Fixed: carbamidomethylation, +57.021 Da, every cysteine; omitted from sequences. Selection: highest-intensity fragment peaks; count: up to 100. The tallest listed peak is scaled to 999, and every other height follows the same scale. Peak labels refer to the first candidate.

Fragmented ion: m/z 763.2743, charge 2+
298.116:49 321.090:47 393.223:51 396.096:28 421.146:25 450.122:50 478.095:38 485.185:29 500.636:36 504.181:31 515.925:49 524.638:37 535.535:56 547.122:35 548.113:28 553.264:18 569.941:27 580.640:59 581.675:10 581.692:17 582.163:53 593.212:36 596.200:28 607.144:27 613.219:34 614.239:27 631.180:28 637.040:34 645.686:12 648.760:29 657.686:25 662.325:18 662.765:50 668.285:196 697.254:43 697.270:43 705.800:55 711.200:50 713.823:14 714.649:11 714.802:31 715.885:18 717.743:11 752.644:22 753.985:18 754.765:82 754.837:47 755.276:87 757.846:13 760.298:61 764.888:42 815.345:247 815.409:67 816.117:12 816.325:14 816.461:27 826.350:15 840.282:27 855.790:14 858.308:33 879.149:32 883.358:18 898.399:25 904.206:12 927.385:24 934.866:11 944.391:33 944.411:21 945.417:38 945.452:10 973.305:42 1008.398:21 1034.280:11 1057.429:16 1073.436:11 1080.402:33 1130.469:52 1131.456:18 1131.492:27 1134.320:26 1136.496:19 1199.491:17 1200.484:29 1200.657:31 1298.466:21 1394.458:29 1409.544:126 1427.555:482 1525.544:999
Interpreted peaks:
393.223 y(3) +AFR
553.264 y(4) +C
668.285 y(5) +D
815.345 y(6) +F
944.391 y(7) +E
1073.436 y(8) +E
1130.469 y(9) +G
396.096 b(3) +NNS[Phospho]
582.163 b(5) +GE
711.200 b(6) +E
973.305 b(8) +FD
927.385 y(7)-NH3
1199.491 y(10)-H3PO4
1394.458 y(11)-NH3
697.254 y(11)-H2O²⁺
298.116 b(3)-H3PO4
613.219 b(6)-H3PO4
760.298 b(7)-H3PO4
754.765 p-NH3²⁺
1525.544 p
Proposed peptides:
1. NNS[Phospho]GEEFDCAFR (0.99)
PTMs: phosphorylation on S3
Monoisotopic mass: 1524.5341 Da
Mass error: -0.0 ppm
Backbone bonds with an ion: 7 of 11
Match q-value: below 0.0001
From protein: RNA cytosine C(5)-methyltransferase NSUN2 (NSUN2, Q08J23)
Protein positions: 591-602
Protein's organism: Homo sapiens
Neutral mass: 1524.534 Da
Order taken from the database: N1-S3, A10-R12

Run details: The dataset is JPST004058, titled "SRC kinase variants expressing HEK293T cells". The origin of the sample is Homo sapiens. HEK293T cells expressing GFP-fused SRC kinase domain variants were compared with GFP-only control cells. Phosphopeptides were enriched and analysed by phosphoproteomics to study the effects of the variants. Sample conditions: strain: HEK293T; material: cell lysate; extract: TiO2 phosphopeptide enrichment; genotype: GFP only (control). Enzyme used for proteolysis: trypsin.